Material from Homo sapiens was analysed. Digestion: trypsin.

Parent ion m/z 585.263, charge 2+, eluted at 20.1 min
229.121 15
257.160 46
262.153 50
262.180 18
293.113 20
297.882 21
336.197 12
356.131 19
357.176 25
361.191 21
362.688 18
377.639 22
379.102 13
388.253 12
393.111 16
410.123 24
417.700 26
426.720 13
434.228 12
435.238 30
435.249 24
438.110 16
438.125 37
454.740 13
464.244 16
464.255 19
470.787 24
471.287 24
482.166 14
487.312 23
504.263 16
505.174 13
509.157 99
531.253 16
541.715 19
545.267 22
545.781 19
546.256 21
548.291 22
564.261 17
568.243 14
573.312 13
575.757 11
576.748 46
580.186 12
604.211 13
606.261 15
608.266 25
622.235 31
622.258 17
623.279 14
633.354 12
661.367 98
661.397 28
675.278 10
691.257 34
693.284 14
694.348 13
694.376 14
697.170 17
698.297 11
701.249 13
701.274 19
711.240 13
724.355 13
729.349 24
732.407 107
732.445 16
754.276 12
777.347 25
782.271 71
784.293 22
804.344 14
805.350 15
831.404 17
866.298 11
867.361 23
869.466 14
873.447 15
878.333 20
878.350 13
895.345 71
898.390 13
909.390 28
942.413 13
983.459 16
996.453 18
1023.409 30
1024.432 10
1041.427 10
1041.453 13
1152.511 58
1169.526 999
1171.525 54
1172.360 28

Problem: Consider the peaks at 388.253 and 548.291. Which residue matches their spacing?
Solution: Spacing 160.038 -> cysteine (C) with carbamidomethylation, residue mass 160.031.

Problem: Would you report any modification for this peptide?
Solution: Yes, this peptide carries phosphorylation on Y1 and carbamidomethylation on C6.

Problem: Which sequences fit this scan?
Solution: Y[+79.9663]GHALC[+57.0215]LQK
ID confidence: near certain, 99%

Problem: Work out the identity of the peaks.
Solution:
- 388.253: y3+
- 548.291: y4+
- 661.367: y5+
- 732.407: y6+
- 869.466: y7+
- 435.238: y7++
- 438.110: b3+
- 509.157: b4+
- 622.235: b5+
- 782.271: b6+
- 895.345: b7+
- 1023.409: b8+
- 257.160: y2-H2O+
- 531.253: y4-NH3+
- 426.720: y7-NH3++
- 410.123: a3+
- 754.276: a6+
- 867.361: a7+
- 576.748: prec-NH3++

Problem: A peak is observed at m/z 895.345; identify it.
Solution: At m/z 895.345: b7+, corresponding to the first 7 residues (YGHALCL), charge 1+.